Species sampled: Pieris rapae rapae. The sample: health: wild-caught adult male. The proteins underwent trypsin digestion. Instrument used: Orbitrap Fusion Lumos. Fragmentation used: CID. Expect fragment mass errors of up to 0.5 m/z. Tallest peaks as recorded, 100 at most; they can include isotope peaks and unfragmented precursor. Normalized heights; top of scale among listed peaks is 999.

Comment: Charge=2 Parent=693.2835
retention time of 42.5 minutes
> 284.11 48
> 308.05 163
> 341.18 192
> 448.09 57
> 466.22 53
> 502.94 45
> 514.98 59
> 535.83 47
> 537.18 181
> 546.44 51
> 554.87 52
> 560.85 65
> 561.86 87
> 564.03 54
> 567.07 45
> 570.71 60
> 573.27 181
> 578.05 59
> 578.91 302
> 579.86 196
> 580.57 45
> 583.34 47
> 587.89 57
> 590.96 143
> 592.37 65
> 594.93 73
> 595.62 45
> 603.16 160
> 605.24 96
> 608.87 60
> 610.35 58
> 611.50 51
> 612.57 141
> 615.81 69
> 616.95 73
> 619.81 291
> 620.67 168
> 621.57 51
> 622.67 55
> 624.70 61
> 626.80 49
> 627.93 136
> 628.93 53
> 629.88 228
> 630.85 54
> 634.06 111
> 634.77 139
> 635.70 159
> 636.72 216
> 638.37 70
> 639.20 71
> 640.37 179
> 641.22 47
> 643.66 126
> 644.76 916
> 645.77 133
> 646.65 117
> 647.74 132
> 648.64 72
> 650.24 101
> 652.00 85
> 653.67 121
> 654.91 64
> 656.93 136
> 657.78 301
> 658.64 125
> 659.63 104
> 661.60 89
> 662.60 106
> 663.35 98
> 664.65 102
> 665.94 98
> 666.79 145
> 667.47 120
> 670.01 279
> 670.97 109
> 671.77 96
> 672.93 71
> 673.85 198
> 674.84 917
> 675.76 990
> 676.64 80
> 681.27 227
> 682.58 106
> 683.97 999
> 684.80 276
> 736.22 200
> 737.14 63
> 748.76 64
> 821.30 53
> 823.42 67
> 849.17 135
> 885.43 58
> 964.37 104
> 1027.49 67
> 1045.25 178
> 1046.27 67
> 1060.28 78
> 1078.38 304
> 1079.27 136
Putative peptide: FC[+57.0215]NDLC[+57.0215]EYHK
Estimated confidence: very high, 98%
Close rivals: -
Elemental formula: C59H84N16O19S2 | Error: -1.1 ppm | Order taken from the database: C6-Y8, H9-K10
Annotation: 683.97 is prec-H2O++, 1078.38 is y8+, 619.81 is y9++, 736.22 is y5+, 537.18 is b4+, 308.05 is b2+, 1079.27 is y8+ isotope, 849.17 is y6+, 964.37 is y7+, 650.24 is b5+, 737.14 is y5+ isotope, 284.11 is y2+